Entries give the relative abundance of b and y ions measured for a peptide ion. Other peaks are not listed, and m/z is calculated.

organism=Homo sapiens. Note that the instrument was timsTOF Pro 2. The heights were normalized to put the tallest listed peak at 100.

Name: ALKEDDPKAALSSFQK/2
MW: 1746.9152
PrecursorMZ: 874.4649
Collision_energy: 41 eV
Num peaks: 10
313.223 18 b3
422.240 100 y3
442.266 38 b4
557.293 30 b5
596.304 14 y5
672.320 75 b6
1039.542 84 b10
1076.610 45 y10
1152.626 30 b11
1191.637 84 y11

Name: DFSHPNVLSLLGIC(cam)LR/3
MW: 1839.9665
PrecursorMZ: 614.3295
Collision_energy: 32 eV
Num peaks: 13
399.182 49 b7++
455.725 36 b8++
487.194 18 b4
561.318 42 y4
618.339 100 y5
698.289 31 b6
731.423 39 y6
797.358 28 b7
844.507 36 y7
910.442 47 b8
931.539 52 y8
997.474 46 b9
1110.558 8 b10

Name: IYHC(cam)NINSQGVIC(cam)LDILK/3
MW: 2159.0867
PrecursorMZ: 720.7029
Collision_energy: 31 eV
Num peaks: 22
381.215 100 y6++
437.757 77 y7++
458.211 60 b7++
488.308 62 y4
501.727 70 b8++
565.756 30 b9++
579.831 12 y10++
594.267 70 b10++
601.392 77 y5
688.287 12 b5
761.423 35 y6
801.371 12 b6
874.507 100 y7
915.414 60 b7
973.575 22 y8
1002.446 43 b8
1030.597 28 y9
1158.655 28 y10
1187.526 11 b10
1245.687 24 y11
1286.595 11 b11
1359.730 52 y12

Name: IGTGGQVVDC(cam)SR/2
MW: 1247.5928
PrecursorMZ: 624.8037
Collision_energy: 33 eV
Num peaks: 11
422.182 63 y3
514.262 66 b6
537.209 74 y4
613.330 40 b7
636.277 74 y5
735.345 74 y6
863.404 9 y7
920.425 9 y8
977.447 100 y9
1078.495 39 y10
1135.516 9 y11

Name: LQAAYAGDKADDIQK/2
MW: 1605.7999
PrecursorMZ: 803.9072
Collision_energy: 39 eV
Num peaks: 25
242.150 100 b2
275.171 42 y2
313.187 62 b3
384.224 64 b4
388.255 66 y3
503.282 51 y4
547.287 60 b5
618.309 32 y5
618.325 9 b6
675.346 48 b7
689.346 50 y6
790.373 10 b8
817.441 67 y7
918.468 74 b9
932.468 61 y8
989.490 21 y9
989.505 10 b10
1060.527 55 y10
1104.532 26 b11
1219.559 27 b12
1223.590 23 y11
1294.627 19 y12
1332.643 12 b13
1365.664 37 y13
1460.702 10 b14

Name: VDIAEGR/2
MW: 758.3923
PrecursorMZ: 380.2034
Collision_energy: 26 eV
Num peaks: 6
215.103 9 b2
232.140 6 y2
361.183 22 y3
432.220 100 y4
545.304 51 y5
660.331 28 y6

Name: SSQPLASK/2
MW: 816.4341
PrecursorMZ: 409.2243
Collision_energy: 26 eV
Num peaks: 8
234.145 10 y2
303.130 14 b3
305.182 27 y3
418.266 33 y4
513.267 5 b5
515.319 100 y5
643.377 2 y6
730.409 24 y7

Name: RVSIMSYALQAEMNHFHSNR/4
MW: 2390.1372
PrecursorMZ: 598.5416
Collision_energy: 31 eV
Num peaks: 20
289.162 24 y2
376.194 67 y3
456.293 32 b4
513.253 68 y4
587.333 28 b5
621.775 66 y10++
660.321 29 y5
674.365 100 b6
675.348 51 b12++
685.805 54 y11++
742.347 56 y12++
777.865 12 y13++
797.380 12 y6
837.429 26 b7
908.466 71 b8
911.423 28 y7
1042.464 71 y8
1171.506 39 y9
1242.543 29 y10
1370.602 29 y11